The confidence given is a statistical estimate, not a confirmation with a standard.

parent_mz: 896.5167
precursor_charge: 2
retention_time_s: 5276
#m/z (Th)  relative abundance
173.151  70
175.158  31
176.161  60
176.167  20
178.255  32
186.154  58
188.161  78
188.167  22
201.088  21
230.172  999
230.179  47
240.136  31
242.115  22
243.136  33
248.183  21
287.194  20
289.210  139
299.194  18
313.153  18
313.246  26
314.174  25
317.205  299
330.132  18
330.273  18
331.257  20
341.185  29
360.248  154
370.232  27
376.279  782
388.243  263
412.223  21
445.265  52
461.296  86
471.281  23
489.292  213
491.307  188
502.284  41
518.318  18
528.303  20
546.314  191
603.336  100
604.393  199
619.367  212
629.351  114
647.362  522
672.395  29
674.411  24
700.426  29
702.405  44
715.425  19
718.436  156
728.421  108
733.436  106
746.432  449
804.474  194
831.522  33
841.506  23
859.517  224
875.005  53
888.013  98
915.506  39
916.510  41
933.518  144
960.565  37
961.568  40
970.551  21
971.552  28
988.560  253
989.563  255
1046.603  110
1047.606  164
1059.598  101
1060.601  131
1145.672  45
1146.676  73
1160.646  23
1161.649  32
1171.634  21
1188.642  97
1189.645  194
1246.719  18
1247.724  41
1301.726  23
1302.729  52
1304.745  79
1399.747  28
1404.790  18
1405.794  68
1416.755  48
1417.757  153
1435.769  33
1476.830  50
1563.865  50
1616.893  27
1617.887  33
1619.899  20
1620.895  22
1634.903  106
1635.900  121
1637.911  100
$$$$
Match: (tmt)-SATGTVIEAELDK(tmt)
Probability correct: 0.99
Runners-up: n/a
Chemical formula: C72[13C]8H136N16[15N]2O27
Monoisotopic mass: 1791.0031 Da
Error: +8.8 ppm
Protein: Translation initiation factor IF-2 (infB, Q24UI6)
Species: Desulfitobacterium hafniense
Order not fixed by the main ion series: none
Identified fragments: internal-EA (201.088) | whole tag (230.172) | internal-IE (243.136) | a(1) (289.210) | internal-IEA (314.174) | b(1) (317.205) | internal-EAE (330.132) | a(2) (360.248) | b(2)-H2O (370.232) | y(1) (376.279) | b(2) (388.243) | a(3) (461.296) | b(3)-H2O (471.281) | b(3) (489.292) | y(2) (491.307) | a(4) (518.318) | b(4)-H2O (528.303) | b(4) (546.314) | y(3) (604.393) | a(5) (619.367) | b(5)-H2O (629.351) | b(5) (647.362) | y(4)-H2O (715.425) | a(6) (718.436) | b(6)-H2O (728.421) | y(4) (733.436) | b(6) (746.432) | y(5) (804.474) | a(7) (831.522) | b(7)-H2O (841.506) | b(7) (859.517) | y(6)-H2O (915.506) | y(6)-H2O iso1 (916.510) | y(6) (933.518) | a(8) (960.565) | a(8) iso1 (961.568) | b(8)-H2O (970.551) | b(8) (988.560) | b(8) iso1 (989.563) | y(7) (1046.603) | b(9) (1059.598) | b(9) iso1 (1060.601) | y(8) (1145.672) | a(10) (1160.646) | a(10) iso1 (1161.649) | b(10) (1188.642) | y(9) (1246.719) | b(11) (1301.726) | y(11) (1404.790) | b(12) (1416.755)

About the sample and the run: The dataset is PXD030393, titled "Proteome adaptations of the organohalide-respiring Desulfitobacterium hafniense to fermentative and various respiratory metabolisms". The sample material stems from Desulfitobacterium hafniense DCB-2. Experimental condition: strain: DCB-2; material: cells; extract: OFF-Gel peptide fraction; fraction: 01. The peptides result from digestion with trypsin. Which instrument and fragmentation? Orbitrap Fusion Lumos and HCD.